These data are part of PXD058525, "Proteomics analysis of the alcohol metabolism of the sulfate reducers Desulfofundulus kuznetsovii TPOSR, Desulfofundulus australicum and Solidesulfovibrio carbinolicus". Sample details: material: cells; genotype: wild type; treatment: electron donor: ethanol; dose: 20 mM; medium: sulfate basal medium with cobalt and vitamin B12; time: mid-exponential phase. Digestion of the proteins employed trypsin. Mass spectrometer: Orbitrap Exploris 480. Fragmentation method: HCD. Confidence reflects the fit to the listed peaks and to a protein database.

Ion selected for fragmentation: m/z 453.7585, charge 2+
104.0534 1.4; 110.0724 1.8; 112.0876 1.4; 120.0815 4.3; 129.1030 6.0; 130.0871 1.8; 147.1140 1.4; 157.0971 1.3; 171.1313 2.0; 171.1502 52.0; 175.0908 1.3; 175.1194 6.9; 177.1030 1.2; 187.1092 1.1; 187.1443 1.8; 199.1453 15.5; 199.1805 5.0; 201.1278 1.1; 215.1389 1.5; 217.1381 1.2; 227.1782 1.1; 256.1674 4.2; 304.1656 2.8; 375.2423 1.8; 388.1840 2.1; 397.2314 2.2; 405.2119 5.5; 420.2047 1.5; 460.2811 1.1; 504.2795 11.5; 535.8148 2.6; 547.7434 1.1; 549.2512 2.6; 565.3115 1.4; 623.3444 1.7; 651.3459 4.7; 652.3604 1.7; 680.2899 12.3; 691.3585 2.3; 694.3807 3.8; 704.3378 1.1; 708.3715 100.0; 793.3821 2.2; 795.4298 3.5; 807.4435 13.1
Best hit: VVGFVTER - firm, 99%
PTMs: none
Theoretical neutral mass: 905.4971 Da
Cleavages seen: 7 of 7
Protein: CBS domain-containing protein (C3Y92_19730, A0A4P6HPW5)
Fragment ions: [(112.0876, "imm(R-NH3)"), (120.0815, "imm(F)"), (129.1030, "int(VG-CO)"), (157.0971, "int(VG)"), (171.1502, "a2"), (175.1194, "y1"), (199.1453, "b2"), (256.1674, "b3"), (304.1656, "y2"), (388.1840, "y3-NH3"), (405.2119, "y3"), (504.2795, "y4"), (651.3459, "y5"), (708.3715, "y6"), (807.4435, "y7")]